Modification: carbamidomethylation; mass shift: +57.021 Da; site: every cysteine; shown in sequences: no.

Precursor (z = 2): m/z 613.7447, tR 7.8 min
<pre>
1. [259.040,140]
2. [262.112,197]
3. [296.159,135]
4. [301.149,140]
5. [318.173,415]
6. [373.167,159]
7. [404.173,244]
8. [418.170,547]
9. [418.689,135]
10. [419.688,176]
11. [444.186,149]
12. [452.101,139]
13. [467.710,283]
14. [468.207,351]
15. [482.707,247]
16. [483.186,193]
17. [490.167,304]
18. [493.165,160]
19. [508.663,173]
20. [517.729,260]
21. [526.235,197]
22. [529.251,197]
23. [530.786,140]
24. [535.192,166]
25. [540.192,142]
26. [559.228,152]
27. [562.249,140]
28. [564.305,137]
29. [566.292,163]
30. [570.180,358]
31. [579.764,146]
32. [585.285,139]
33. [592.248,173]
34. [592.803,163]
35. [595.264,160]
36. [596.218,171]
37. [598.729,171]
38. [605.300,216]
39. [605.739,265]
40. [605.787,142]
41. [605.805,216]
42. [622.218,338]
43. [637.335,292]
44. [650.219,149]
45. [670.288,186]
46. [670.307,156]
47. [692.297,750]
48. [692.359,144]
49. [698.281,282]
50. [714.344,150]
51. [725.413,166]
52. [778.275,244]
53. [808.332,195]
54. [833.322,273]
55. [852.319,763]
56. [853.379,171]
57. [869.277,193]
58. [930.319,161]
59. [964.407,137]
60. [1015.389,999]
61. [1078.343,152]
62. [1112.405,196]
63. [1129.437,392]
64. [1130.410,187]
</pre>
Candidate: PNYCDQMGNK [secure, 99%]
Modifications: only the fixed ones | Formula: C49H75N15O18S2 | Precursor error: -8.8 ppm | Intensity explained: 28% | Bond coverage: 7 of 9 | Cleavage: one end was not made by the enzyme
Assignments: y3-NH3+ (301.149) | y3+ (318.173) | b4+ (535.192) | b5+ (650.219) | y6+ (692.297) | b6+ (778.275) | y7+ (852.319) | y8+ (1015.389) | y9-NH3+ (1112.405) | y9+ (1129.437)

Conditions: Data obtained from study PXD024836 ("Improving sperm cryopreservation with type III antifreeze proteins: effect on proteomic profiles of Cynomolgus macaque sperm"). The sample: organism: Macaca fascicularis; material: sperm. Protease: trypsin. MS/MS acquired on timsTOF Pro.